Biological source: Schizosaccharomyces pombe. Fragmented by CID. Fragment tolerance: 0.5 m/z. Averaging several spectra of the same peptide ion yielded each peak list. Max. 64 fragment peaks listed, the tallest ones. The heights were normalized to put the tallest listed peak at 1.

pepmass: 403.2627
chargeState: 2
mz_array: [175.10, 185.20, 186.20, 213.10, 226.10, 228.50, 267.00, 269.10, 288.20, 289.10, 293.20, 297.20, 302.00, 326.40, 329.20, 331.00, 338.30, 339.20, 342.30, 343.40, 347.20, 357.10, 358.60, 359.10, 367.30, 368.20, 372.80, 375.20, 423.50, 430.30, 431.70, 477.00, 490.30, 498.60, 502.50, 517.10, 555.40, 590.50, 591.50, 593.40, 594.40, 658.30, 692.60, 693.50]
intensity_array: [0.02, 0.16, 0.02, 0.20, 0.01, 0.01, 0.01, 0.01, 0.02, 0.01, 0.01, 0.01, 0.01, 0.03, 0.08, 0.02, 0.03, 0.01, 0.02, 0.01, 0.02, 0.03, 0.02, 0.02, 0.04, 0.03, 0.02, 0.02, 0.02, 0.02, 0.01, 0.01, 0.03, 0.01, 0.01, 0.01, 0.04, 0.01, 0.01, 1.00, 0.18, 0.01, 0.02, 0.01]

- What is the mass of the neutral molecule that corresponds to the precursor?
  Taking the proton mass 1.00728 off the m/z and then multiplying by 2 gives 804.511 Da.

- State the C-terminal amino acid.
  Lysine (K)

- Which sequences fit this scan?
  LVYGLLK [0.90]

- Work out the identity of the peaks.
  y4 at 430.30, y5 at 593.40, y6 at 692.60, b2 at 213.10, a2 at 185.20, y5 13C at 594.40, y6 13C at 693.50

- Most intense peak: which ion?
  The peak at m/z 593.40 is the ion y5, which here means the last 5 residues (YGLLK), charge 1+.

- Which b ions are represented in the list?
  b2.

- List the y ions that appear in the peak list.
  y4, y5 and y6.

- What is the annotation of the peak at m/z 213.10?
  mz=213.10; ion=b2; description=the first 2 residues (LV), charge 1+